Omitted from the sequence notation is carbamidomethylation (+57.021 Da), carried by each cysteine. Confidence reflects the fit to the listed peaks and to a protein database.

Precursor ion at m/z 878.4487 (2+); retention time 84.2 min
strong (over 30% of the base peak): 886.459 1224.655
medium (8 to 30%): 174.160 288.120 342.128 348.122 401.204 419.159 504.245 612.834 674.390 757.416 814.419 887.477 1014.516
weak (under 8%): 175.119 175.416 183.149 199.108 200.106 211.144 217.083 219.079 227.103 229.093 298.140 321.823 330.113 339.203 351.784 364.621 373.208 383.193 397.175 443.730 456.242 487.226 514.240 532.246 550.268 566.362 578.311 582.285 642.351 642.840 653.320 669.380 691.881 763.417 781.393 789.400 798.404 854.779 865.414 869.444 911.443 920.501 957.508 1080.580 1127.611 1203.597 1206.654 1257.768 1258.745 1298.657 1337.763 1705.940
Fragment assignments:
ion	m/z
LP-CO internal	183.149
LP internal	211.144
SE internal	217.083
b2	219.079
SEA internal	288.120
b3-H2O	330.113
PLGA internal	339.203
b3	348.122
SEAL internal	401.204
b4	419.159
y10++	443.730
a5	504.245
b5-H2O	514.240
b5	532.246
y14++	612.834
y15++	669.380
y8	674.390
b8-H2O	781.393
y9	789.400
prec-H2O++	869.444
y10	886.459
y11	957.508
y12	1014.516
y13	1127.611
y14-H2O	1206.654
y14	1224.655
y15	1337.763
Peptide candidates:
1) MSEALPLGAPDGGAALASK (0.99)
Mods: none
Molecular formula: C75H126N20O26S
Mass error: -2.5 ppm
Matched intensity: 64%
Bond coverage: 10 of 18

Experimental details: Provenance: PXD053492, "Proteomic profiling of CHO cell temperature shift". Sample species: Cricetulus griseus. Conditions of this sample: strain: CHO-K1 (monoclonal antibody producing); material: cells; medium: SFM-II; treatment: 37 °C (no shift). Proteins were digested with trypsin. Which instrument and fragmentation? Orbitrap Eclipse and HCD.